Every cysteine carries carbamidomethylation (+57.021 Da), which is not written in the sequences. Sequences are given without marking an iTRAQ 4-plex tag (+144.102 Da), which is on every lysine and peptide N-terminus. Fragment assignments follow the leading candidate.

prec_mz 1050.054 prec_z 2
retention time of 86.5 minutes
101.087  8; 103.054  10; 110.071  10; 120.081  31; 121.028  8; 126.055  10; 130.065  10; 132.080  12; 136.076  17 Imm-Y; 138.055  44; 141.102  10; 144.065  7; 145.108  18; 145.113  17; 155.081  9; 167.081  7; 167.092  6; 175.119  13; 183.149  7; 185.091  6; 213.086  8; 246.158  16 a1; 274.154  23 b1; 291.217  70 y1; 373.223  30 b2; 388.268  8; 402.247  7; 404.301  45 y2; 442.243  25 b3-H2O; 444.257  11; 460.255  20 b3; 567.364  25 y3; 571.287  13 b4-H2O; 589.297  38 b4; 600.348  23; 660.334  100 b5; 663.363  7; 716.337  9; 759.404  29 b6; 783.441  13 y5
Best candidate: EVSEAVVDTLESEYLK [almost certain, 99%]
Modified residues: only the fixed ones; Chemical formula: C87[13C]6H151N19[15N]2O33; Calculated mass: 2098.0925 Da; Protein: Basement membrane-specific heparan sulfate proteoglycan core protein (HSPG2, P98160); Location: 110-125; Species: Homo sapiens; Observed mass: 2098.093 Da

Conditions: Sample origin: Homo sapiens. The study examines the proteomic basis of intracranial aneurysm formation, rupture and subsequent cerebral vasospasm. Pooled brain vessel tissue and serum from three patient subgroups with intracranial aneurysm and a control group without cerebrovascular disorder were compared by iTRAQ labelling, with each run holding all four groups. Enzyme: trypsin. Fragmentation: HCD; instrument: LTQ Orbitrap.